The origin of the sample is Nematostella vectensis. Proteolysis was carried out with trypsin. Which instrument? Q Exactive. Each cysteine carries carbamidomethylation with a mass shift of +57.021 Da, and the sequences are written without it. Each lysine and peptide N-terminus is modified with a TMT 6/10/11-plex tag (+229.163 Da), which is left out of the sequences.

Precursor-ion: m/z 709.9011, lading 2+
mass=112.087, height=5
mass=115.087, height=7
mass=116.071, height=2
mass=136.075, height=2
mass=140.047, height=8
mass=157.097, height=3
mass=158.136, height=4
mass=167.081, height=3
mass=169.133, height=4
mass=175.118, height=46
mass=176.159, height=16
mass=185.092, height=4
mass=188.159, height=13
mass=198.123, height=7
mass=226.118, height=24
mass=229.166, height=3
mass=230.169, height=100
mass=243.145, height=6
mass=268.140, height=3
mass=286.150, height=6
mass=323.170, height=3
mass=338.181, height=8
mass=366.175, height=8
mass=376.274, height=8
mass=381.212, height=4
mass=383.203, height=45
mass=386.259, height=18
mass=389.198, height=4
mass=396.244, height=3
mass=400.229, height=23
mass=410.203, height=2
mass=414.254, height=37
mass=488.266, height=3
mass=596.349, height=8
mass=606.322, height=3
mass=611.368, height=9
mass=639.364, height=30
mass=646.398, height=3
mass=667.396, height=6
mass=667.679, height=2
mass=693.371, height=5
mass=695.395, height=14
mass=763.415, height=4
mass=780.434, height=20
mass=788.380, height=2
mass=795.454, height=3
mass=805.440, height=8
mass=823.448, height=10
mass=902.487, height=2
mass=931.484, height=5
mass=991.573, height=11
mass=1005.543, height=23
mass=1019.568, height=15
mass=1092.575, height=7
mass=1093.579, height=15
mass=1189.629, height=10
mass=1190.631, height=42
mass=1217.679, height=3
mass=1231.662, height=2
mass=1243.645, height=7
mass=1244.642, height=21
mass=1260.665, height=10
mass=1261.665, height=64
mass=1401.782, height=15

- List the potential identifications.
  PSPQPSPVPQR
Estimated confidence: 0.99

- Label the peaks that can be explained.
  Imm-R-NH3 (112.087), y1 (175.118), whole tag (230.169), y2-NH3 (286.150), PQP internal (323.170), PSPV internal (381.212), y3-NH3 (383.203), a2 (386.259), b2-H2O (396.244), y3 (400.229), SPQP internal (410.203), b2 (414.254), y5 (596.349), PQPSPV internal (606.322), a4 (611.368), b4 (639.364), y7 (780.434), a6 (795.454), b6-H2O (805.440), b6 (823.448), b7-H2O (902.487), a8 (991.573), y9 (1005.543), b8 (1019.568), y10 (1092.575)

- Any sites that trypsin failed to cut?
  No missed sites.

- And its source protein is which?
  UspA domain-containing protein (NEMVEDRAFT_v1g242153, A7S1A8), residues 159 to 169.